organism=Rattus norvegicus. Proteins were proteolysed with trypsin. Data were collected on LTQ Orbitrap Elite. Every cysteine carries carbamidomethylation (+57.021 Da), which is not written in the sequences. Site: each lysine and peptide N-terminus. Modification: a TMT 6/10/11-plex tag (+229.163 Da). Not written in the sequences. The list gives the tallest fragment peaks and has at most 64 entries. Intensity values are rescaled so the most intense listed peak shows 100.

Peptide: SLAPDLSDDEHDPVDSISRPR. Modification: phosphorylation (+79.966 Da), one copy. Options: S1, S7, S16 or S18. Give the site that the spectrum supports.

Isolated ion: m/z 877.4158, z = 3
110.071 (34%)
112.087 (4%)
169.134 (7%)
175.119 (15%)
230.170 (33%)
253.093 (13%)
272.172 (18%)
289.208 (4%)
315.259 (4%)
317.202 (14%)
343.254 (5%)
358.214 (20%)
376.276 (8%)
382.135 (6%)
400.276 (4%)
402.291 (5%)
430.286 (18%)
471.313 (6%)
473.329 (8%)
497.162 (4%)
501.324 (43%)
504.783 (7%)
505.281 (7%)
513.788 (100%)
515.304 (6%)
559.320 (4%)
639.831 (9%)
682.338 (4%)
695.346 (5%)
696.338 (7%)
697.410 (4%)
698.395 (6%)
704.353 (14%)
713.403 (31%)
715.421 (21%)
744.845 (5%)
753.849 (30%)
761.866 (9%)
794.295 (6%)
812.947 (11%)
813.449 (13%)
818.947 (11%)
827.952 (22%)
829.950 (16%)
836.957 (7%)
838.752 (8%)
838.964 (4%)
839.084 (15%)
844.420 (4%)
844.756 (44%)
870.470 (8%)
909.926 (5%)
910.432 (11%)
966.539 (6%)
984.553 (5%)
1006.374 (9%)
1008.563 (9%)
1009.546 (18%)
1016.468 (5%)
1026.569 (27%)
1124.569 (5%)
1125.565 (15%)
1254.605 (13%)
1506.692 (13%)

The evidence from b2 at 430.286, b3 at 501.324 and b5 at 713.403 fits S7 and not S1. y9^2 at 513.788, y6 at 715.421 and y9 at 1026.569: consistent with S7, not with S16. y9^2 at 513.788, y6 at 715.421 and y9 at 1026.569 will fit S7 but will not fit S18. Site = S7; peptide = SLAPDLS[+79.9663]DDEHDPVDSISRPR.

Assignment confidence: firm
Fragment matches: 513.79 y9^2, 844.76 precursor-98^3, 501.32 b3, 110.07 H immonium, 230.17 tag ion, 713.40 b5, 753.85 b12-98^2, 1026.57 y9, 715.42 y6, 358.21 y6^2, 272.17 y2, 430.29 b2, 1009.55 y9-17, 175.12 y1, 1125.57 b9-98, 704.35 y12^2, 317.20 b1, 1254.61 b10-98, 253.09 internal HD, 1506.69 b12-98, 910.43 y16-98^2, 761.87 y13^2, 639.83 y11^2, 1008.56 y9-18, 473.33 a3, 505.28 y9-18^2 13C, 696.34 b11-98^2, 504.78 y9-18^2, 698.40 y6-17, 382.14 internal DEH, 515.30 y4, 402.29 a2, 1016.47 y18-98^2, 695.35 y12-18^2, 1124.57 y10-17, 112.09 R-17 immonium, 697.41 y6-18, 497.16 internal DDEH, 289.21 a1